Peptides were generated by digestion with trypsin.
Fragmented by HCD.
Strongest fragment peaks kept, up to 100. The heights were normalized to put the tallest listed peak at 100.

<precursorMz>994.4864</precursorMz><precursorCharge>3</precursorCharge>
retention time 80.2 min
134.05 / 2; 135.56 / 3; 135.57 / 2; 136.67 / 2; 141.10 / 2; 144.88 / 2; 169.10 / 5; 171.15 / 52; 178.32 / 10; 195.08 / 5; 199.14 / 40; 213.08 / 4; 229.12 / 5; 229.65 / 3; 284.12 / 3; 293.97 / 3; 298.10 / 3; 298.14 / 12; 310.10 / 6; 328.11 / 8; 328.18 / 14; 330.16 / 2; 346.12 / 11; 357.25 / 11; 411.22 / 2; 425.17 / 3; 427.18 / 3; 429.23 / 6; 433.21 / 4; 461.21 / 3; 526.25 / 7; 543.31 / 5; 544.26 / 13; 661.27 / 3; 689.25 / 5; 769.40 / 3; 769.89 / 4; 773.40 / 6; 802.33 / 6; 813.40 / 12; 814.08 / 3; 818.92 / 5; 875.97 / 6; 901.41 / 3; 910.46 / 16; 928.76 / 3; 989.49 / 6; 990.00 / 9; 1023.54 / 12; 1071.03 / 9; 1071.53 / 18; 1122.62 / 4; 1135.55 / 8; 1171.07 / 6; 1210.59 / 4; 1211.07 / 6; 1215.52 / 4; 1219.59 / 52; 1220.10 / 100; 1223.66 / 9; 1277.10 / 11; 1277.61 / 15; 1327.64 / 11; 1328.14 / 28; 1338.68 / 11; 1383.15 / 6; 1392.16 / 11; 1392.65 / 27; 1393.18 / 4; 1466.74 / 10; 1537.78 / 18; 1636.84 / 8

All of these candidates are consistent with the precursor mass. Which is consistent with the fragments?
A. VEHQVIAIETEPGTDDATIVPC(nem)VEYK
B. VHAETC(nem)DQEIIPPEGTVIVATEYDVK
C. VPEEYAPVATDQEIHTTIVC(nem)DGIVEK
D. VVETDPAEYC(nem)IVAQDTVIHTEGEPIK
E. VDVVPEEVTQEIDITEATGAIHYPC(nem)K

Option D. Per candidate, the matched b and y ions number 1 for A, 0 for B, 1 for C, 25 for D and 1 for E.

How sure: near certain, 99%
What each peak is: 141.10 (internal PA-28) | 169.10 (internal PA) | 171.15 (a2) | 199.14 (b2) | 213.08 (internal DP) | 229.12 (internal VE) | 284.12 (internal DPA) | 298.14 (internal PAE) | 328.11 (internal ETD-18) | 328.18 (b3) | 330.16 (internal VET) | 346.12 (internal ETD) | 357.25 (y3) | 411.22 (b4-18) | 429.23 (b4) | 526.25 (b5-18) | 543.31 (y5) | 544.26 (b5) | 769.40 (y14(2+)) | 769.89 (y14(2+) M+1) | 773.40 (y7) | 818.92 (y15(2+)) | 910.46 (y8) | 989.49 (y17(2+)) | 990.00 (y17(2+) M+1) | 1023.54 (y9) | 1071.03 (y18(2+)) | 1071.53 (y18(2+) M+1) | 1122.62 (y10) | 1135.55 (y19(2+)) | 1171.07 (y20(2+)) | 1210.59 (y21-18(2+)) | 1211.07 (b21-18(2+)) | 1219.59 (y21(2+)) | 1220.10 (y21(2+) M+1) | 1223.66 (y11) | 1277.10 (y22(2+)) | 1327.64 (y23(2+)) | 1328.14 (y23(2+) M+1) | 1338.68 (y12) | 1383.15 (y24-18(2+)) | 1392.16 (y24(2+)) | 1392.65 (y24(2+) M+1) | 1466.74 (y13) | 1537.78 (y14) | 1636.84 (y15)